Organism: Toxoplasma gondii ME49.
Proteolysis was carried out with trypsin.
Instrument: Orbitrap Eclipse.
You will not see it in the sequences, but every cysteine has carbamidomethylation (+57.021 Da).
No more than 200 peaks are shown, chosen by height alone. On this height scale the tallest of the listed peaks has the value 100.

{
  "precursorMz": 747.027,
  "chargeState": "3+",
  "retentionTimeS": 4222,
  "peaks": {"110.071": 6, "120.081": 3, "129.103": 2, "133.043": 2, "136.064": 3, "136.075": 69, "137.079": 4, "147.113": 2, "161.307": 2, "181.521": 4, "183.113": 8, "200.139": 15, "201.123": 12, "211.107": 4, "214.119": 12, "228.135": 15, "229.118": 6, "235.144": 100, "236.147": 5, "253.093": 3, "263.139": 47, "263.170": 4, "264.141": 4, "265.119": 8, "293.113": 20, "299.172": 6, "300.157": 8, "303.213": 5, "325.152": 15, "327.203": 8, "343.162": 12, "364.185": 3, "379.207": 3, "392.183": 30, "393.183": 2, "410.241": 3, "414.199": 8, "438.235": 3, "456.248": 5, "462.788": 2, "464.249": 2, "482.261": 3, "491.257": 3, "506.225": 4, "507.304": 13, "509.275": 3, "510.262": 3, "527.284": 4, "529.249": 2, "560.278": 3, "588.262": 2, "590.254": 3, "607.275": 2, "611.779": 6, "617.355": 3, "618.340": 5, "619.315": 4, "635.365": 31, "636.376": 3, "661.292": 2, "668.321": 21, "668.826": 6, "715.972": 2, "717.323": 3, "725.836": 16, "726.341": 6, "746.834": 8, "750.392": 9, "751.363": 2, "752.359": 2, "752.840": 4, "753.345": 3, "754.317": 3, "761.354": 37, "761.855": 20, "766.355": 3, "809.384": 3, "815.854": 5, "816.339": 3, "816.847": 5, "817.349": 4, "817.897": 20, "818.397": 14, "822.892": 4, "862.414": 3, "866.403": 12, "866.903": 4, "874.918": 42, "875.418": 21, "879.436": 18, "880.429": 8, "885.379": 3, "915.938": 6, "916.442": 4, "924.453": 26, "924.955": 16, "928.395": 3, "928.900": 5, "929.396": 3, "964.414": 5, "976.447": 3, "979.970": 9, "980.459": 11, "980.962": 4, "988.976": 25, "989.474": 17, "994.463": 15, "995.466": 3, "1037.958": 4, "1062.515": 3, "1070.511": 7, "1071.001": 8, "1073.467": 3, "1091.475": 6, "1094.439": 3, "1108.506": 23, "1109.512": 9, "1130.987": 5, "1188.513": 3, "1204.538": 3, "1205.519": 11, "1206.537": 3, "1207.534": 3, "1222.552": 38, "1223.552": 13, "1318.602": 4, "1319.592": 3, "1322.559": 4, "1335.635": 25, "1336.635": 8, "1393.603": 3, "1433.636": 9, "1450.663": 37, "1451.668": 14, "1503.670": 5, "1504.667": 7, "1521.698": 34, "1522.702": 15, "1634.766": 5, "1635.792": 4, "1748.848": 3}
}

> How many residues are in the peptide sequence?
Length: 19 residues.

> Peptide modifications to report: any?
No.

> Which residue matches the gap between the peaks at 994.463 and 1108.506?
That is a gap of 114.043, so it matches asparagine (N) (residue mass 114.043).

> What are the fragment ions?
y1: 147.11
y2: 303.21
y4: 507.30
y5: 635.37
y6: 750.39
y7: 879.44
y8: 994.46
y9: 1108.51
y10: 1222.55
y10++: 611.78
y11: 1335.64
y11++: 668.32
y12: 1450.66
y12++: 725.84
y13: 1521.70
y13++: 761.35
y14++: 817.90
y15++: 874.92
y16++: 924.45
y17++: 988.98
y18++: 1070.51
b2: 263.14
b3: 392.18
b4: 491.26
y1-H2O: 129.10
y5-NH3: 618.34
y7-NH3: 862.41
y8-H2O: 976.45
y9-NH3: 1091.48
y10-H2O: 1204.54
y10-NH3: 1205.52
y11-NH3: 1318.60
y12-NH3: 1433.64
y12-NH3++: 717.32
y13-NH3: 1504.67
y13-NH3++: 752.84
y14-NH3++: 809.38
y15-NH3++: 866.40
y16-NH3++: 915.94
y17-H2O++: 979.97
y17-NH3++: 980.46
a2: 235.14
a3: 364.19
int NL-CO: 200.14
int EV-CO: 201.12
int EV-H2O: 211.11
int VN: 214.12
int NL: 228.14
int EV: 229.12
int YE-CO: 265.12
int YE: 293.11
int NLA: 299.17
int LAD: 300.16
int EVN-H2O: 325.15
int VNL: 327.20
int EVN: 343.16
int NLAD: 414.20
int EVNL: 456.25
int YEVN: 506.23
imm. F: 120.08
imm. Y: 136.08
imm. Y isotope: 137.08
a2 isotope: 236.15
b2 isotope: 264.14
b3 isotope: 393.18
y11++ isotope: 668.83
y12++ isotope: 726.34
y13-NH3++ isotope: 753.35
y13++ isotope: 761.86
y14++ isotope: 818.40
y15-NH3++ isotope: 866.90
y15++ isotope: 875.42
y16-NH3++ isotope: 916.44
y16++ isotope: 924.96
y17-NH3++ isotope: 980.96
y17++ isotope: 989.47
y8 isotope: 995.47
y9 isotope: 1109.51
y10 isotope: 1223.55
y11 isotope: 1336.64
y12 isotope: 1451.67
y13 isotope: 1522.70

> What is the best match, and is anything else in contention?
VYEVNLADLNNDEDQGFRK - secure

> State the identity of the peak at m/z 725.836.
That's y12++ at m/z 725.836, in other words the last 12 residues (DLNNDEDQGFRK), charge 2+.

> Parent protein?
Small ribosomal subunit protein eS1 (RPS3A, A0A125YZM9), residues 65 to 83.

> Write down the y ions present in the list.
y1, y2, y4, y5, y6, y7, y8, y9, y10, y11, y12, y13, y14, y15, y16, y17 and y18.

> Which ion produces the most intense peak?
Peak at m/z 235.144, assigned a2: the first 2 residues (VY), charge 1+, minus CO.